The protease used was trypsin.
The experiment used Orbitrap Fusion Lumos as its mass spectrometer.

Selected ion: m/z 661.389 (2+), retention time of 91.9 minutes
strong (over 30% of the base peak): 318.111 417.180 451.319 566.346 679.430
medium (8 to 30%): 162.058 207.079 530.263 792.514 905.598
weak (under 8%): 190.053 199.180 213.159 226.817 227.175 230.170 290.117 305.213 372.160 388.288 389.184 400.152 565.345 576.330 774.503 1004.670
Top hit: [Acetyl]-M[Oxidation]QVILLDK[TMTpro] (confidence 99%)
Mods: acetylation on the N-terminus, oxidation on M1 and a TMTpro tag on K8
Calculated mass: 1320.7648 Da
Share of listed intensity explained: 94%
Precursor neutral mass: 1320.763 Da
Peak identities:
451.319: y1
566.346: y2
679.430: y3
792.514: y4
905.598: y5
1004.670: y6
190.053: b1
318.111: b2
417.180: b3
530.263: b4
774.503: y4-H2O
400.152: b3-NH3
162.058: a1
290.117: a2
389.184: a3
199.180: int. IL-CO
213.159: int. VI
227.175: int. IL
305.213: tag ion